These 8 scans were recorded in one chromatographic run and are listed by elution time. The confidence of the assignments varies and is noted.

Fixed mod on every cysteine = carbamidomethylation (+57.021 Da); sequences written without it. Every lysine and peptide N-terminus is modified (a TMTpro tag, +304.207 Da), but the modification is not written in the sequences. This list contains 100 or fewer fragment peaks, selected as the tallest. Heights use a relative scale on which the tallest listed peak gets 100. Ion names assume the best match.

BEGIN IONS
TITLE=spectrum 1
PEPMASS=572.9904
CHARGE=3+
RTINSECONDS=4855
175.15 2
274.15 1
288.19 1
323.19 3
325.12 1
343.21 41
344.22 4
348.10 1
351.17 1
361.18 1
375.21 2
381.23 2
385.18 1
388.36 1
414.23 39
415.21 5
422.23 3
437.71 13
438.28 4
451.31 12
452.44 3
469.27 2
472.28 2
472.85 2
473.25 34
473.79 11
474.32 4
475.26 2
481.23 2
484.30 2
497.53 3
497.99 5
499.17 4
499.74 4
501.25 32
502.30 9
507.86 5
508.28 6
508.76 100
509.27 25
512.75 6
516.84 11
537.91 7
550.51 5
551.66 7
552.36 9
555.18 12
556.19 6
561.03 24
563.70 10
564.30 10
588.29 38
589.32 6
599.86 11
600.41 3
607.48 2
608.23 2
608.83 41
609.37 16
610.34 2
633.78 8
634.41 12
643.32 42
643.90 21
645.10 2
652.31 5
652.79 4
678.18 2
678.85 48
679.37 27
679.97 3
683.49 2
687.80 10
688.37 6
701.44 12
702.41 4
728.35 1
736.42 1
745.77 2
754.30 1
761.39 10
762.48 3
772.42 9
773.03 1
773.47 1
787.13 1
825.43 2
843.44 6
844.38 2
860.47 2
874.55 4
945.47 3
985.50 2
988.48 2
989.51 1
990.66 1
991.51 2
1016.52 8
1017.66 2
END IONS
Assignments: y3 (343.21); y4 (414.23); y4 M+1 (415.21); y9 2+ (422.23); b6 2+ (437.71); b7 2+ (473.25); y5 (501.25); y5 M+1 (502.30); b8 2+ (508.76); y12 2+ (563.70); y6 (588.29); y6 M+1 (589.32); b10-H2O 2+ (599.86); b10 2+ (608.83); b11-H2O 2+ (643.32); b11 2+ (652.31); b12-H2O 2+ (678.85); b12 2+ (687.80); y7 (701.44); y7 M+1 (702.41); b5 (761.39); b5 M+1 (762.48); y8 (772.42); y9 (843.44); y9 M+1 (844.38); b6 (874.55); b7 (945.47); b8 (1016.52); b8 M+1 (1017.66)
Possible identities:
1) N(+0.98)GNGLLAALSSAPAR, probability 0.55
2) NGN(+0.98)GLLAALSSAPAR, probability 0.40

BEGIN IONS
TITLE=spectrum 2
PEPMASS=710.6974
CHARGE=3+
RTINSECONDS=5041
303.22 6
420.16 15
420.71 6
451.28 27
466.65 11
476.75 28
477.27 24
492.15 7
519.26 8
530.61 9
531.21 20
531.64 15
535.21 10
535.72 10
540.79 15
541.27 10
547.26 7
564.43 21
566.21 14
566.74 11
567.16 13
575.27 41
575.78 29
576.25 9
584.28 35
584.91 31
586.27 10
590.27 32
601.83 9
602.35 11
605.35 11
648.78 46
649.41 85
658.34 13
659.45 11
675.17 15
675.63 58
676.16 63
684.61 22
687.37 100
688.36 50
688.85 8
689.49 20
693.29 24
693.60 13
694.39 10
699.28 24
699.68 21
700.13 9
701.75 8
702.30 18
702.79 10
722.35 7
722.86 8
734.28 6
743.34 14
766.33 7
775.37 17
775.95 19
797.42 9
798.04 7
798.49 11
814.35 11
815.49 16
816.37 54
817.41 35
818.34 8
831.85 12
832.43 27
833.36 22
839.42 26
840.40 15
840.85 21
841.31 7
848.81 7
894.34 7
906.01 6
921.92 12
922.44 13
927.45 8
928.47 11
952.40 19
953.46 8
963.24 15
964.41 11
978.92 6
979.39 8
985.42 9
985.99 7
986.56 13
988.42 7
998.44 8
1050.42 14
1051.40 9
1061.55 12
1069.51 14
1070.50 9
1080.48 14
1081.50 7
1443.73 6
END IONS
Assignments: y2 (303.22); b1 (420.16); b8-H2O 2+ (575.27); b8 2+ (584.28); y5 (590.27); b9-H2O 2+ (648.78); y6 (687.37); y6 M+1 (688.36); b10 2+ (722.35); b12 2+ (814.35); y7 (816.37); y7 M+1 (817.41); b5 (839.42); b5 M+1 (840.40); b13-H2O 2+ (848.81); b6 (952.40); b6 M+1 (953.46); y9 (1050.42); y9 M+1 (1051.40); b7 (1080.48); b7 M+1 (1081.50); b10 (1443.73)
Possible identities:
1) N(+0.98)SANFLQSFEPSSIQR, probability 0.55
2) NSAN(+0.98)FLQSFEPSSIQR, probability 0.35

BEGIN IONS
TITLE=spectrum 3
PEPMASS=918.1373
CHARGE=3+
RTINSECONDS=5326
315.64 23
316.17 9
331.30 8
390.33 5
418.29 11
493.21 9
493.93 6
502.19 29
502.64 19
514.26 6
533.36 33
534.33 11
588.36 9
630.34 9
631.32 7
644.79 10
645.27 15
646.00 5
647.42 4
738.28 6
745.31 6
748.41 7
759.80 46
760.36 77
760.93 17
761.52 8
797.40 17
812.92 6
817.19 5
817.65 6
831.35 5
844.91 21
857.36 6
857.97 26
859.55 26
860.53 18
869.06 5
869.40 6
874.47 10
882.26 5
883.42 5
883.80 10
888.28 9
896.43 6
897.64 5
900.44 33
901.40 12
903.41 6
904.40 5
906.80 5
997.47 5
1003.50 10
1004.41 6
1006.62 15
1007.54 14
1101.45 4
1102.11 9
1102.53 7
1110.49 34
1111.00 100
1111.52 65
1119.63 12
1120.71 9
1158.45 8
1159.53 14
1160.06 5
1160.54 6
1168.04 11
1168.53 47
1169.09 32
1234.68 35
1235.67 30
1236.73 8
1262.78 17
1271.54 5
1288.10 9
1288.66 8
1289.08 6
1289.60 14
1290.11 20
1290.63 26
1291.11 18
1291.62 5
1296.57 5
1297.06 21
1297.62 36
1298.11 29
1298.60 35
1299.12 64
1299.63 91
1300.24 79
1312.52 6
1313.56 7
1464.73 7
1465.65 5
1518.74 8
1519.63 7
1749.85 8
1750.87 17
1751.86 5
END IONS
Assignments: y2 (331.30); a1 (390.33); b1 (418.29); y8 2+ (502.19); y4-NH3 (514.26); b2 (533.36); b2 M+1 (534.33); y10 2+ (588.36); y5 (630.34); y11 2+ (645.27); b3 (647.42); y6 (745.31); y13 2+ (759.80); y14 2+ (817.65); y7-NH3 (857.36); b5 (859.55); b5 M+1 (860.53); y7 (874.47); y8 (1003.50); y8 M+1 (1004.41); b6 (1006.62); y19 2+ (1111.00); b17 2+ (1111.52); b7 (1119.63); b7 M+1 (1120.71); y20 2+ (1168.53); b8 (1234.68); b8 M+1 (1235.67); y11 (1288.66); b20 2+ (1290.11); b10 (1464.73); b10 M+1 (1465.65); y13 (1518.74); y13 M+1 (1519.63); b13 (1749.85)
Possible identities:
1) IN(+0.98)NIVFLDTELGDEEDVAERR, probability 0.95
Matched intensity: 38%

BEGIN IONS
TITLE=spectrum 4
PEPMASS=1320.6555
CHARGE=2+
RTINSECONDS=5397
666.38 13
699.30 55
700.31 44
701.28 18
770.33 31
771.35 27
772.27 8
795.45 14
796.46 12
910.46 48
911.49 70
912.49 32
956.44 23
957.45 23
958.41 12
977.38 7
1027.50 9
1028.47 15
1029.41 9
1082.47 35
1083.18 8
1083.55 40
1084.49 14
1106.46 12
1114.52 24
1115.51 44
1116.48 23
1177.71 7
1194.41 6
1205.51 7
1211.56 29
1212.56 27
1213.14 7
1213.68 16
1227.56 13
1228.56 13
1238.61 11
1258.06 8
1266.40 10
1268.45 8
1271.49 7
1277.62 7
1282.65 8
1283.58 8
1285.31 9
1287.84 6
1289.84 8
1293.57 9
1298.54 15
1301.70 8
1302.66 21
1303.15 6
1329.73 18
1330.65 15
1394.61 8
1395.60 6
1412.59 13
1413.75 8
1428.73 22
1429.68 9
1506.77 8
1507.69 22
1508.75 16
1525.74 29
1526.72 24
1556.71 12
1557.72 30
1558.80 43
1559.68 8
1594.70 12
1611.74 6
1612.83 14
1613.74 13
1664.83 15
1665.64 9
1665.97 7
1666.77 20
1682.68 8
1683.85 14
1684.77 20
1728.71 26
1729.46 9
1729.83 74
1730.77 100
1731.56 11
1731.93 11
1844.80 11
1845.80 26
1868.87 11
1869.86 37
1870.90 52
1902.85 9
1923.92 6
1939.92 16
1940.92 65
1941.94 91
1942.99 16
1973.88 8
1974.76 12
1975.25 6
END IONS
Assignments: b3 (666.38); y7 (699.30); y8 (770.33); b4 (795.45); b5 (910.46); y9 (956.44); y10 (1027.50); b7 (1082.47); y11 (1114.52); b8-NH3 (1194.41); b8 (1211.56); b8 M+1 (1212.56); y12 (1227.56); a9 (1282.65); b10-NH3 (1394.61); b10-NH3 M+1 (1395.60); b11-H2O (1506.77); y15 (1556.71); b12 (1611.74); b13-H2O (1664.83); b13-H2O M+1 (1665.64); b13 (1682.68); y17 (1728.71); b14 (1868.87); b15 (1939.92)
Possible identities:
1) TFLEDGDEVTLSAWAPGPDGTR via the M+2 peak, probability 0.99
Matched intensity: 23%

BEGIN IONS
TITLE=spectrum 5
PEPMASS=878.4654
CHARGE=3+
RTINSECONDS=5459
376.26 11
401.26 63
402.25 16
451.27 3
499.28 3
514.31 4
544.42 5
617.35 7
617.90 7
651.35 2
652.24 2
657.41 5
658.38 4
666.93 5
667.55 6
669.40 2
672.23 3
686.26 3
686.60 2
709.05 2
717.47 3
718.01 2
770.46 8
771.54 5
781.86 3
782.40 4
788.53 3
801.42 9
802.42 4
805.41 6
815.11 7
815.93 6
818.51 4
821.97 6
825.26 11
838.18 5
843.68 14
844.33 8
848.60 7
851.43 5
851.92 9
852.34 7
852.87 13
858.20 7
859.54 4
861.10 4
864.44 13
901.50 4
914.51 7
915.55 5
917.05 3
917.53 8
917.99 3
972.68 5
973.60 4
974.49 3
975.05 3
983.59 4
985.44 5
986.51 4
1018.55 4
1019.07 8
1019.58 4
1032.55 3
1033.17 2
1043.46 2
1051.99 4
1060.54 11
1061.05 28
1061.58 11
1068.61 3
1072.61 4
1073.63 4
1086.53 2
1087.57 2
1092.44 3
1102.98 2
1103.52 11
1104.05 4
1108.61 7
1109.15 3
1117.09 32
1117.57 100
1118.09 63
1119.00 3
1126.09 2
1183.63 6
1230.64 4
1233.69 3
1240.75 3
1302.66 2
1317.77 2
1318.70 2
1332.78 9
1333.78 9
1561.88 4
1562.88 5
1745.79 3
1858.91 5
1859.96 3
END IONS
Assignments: b1 (376.26); y3 (401.26); y3 M+1 (402.25); y4 (514.31); b3 (544.42); y12 2+ (651.35); b4 (657.41); y6-NH3 (669.40); b11 2+ (717.47); y7 (801.42); y7 M+1 (802.42); b13 2+ (825.26); b14-H2O 2+ or b14-NH3 2+ (851.92); b6 (859.54); y8 (914.51); y8 M+1 (915.55); b15 2+ (917.05); b7 (972.68); b7 M+1 (973.60); y9 (985.44); y9 M+1 (986.51); b18 2+ (1060.54); b8-H2O (1068.61); y10 (1072.61); y10 M+1 (1073.63); b19 2+ (1117.57); y11-NH3 (1183.63); b9 (1233.69); b10 (1332.78); b10 M+1 (1333.78); b12 (1561.88)
Possible identities:
1) APALN(+0.98)SINFVTQSALDDGLPER, probability 0.50
2) APALNSIN(+0.98)FVTQSALDDGLPER, probability 0.35

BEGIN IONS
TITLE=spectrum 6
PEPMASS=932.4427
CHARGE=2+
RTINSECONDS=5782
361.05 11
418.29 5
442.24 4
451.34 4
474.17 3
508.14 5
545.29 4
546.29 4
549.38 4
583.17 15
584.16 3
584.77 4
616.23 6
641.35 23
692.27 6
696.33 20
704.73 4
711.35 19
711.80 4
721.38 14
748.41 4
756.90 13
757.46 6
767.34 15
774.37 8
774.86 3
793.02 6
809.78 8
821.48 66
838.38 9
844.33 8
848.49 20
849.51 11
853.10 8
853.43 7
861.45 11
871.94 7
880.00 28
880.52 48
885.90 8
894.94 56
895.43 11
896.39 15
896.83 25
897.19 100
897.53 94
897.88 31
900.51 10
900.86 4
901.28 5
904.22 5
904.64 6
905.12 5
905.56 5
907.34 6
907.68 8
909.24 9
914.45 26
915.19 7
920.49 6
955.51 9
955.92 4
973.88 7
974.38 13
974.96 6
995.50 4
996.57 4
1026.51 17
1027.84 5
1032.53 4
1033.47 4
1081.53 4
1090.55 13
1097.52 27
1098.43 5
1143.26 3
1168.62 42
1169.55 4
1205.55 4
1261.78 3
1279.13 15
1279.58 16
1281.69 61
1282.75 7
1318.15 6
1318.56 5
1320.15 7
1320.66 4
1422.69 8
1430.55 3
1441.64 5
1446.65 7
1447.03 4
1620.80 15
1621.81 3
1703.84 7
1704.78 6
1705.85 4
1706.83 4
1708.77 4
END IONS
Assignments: b2 (549.38); y5 (583.17); y5 M+1 (584.16); y6 or b3 (696.33); y7 (767.34); y8 (838.38); b6 (955.51); b7 (1026.51); y11 (1081.53); b8 (1097.52); b8 M+1 (1098.43); y12 or b9 (1168.62); b10 (1281.69); b10 M+1 (1282.75); y14 (1430.55); b11 (1441.64)
Possible identities:
1) EDFSTAAAALCAEFG, probability 0.90
Matched intensity: 19%

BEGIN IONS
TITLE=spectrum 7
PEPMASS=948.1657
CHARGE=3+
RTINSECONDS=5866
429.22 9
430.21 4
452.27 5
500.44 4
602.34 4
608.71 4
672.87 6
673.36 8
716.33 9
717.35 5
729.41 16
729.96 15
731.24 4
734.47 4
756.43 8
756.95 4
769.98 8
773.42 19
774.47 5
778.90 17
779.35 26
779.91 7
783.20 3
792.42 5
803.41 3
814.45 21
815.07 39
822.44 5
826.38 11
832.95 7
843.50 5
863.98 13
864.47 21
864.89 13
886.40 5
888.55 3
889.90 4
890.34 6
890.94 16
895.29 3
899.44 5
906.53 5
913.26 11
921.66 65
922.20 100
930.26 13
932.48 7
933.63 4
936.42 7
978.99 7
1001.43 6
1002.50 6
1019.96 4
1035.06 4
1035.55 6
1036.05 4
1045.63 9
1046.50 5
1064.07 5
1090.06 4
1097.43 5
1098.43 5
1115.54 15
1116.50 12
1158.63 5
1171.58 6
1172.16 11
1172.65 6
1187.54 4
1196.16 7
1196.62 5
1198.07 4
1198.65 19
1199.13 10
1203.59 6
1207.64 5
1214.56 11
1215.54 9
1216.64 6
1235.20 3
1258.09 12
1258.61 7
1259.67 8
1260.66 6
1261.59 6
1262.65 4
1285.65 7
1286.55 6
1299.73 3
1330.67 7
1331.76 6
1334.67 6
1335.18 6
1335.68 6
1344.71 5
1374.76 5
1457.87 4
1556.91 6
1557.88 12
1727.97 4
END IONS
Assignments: b1 (452.27); b11 2+ (756.95); y7 (803.41); b5 (822.44); b14-NH3 2+ or b14-H2O 2+ (890.94); b14 2+ (899.44); y16 2+ (913.26); b6 (921.66); y8 (932.48); y8 M+1 (933.63); y9 (1045.63); y20 2+ (1090.06); y10 (1158.63); y22 2+ (1196.16); b20 2+ (1235.20); y11 (1259.67); y11 M+1 (1260.66); y12 (1330.67); y12 M+1 (1331.76); b22 2+ (1334.67)
Possible identities:
1) FPDSAVPQ(+0.98)DLHATILEMGQLAQR, probability 0.70

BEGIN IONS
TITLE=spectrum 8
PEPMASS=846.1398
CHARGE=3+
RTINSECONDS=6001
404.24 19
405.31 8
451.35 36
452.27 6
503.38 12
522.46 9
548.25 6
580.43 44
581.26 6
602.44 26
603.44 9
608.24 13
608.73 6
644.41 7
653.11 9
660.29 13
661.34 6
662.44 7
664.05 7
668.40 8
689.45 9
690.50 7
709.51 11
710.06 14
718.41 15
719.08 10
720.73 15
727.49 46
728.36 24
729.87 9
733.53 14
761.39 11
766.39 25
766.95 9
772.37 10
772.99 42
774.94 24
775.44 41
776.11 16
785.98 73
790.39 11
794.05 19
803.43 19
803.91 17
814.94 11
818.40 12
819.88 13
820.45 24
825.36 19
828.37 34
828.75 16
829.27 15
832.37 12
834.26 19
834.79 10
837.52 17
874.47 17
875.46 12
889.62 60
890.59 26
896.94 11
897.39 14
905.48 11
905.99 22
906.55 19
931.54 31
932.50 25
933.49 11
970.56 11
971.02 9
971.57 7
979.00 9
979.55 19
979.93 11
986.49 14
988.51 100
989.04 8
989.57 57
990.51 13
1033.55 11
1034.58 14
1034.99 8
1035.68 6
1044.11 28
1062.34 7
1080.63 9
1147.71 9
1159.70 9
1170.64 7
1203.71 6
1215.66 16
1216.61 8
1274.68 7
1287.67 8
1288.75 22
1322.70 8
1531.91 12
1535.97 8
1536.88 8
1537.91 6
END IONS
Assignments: b1 (404.24); y1 (451.35); y1 M+1 (452.27); b2 (503.38); y2 (580.43); y2 M+1 (581.26); b3 (602.44); b3 M+1 (603.44); b4 (689.45); b12-H2O 2+ or y3-H2O (709.51); b12 2+ (718.41); y3 (727.49); y3 M+1 (728.36); y12 2+ (729.87); b13 2+ (774.94); b14 2+ (803.43); b6 (889.62); b6 M+1 (890.59); b16 2+ (905.99); y5 (931.54); b17 2+ (979.00); y6 (988.51); b18-H2O 2+ (1034.58); y9 (1215.66); y9 M+1 (1216.61)
Possible identities:
1) VVVSTVW(+3.99)NGAGGIGGFFEK, probability 0.85
Matched intensity: 36%

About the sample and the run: Species of origin: Streptomyces formicae. Sample details: material: whole-cell biomass; medium: SFM agar; time: 5 days growth. The protein sample was treated with trypsin for digestion. The peptide ions were fragmented by CID; the mass spectrometer was Orbitrap Eclipse. The fragment scans are low resolution (about ±0.5 m/z).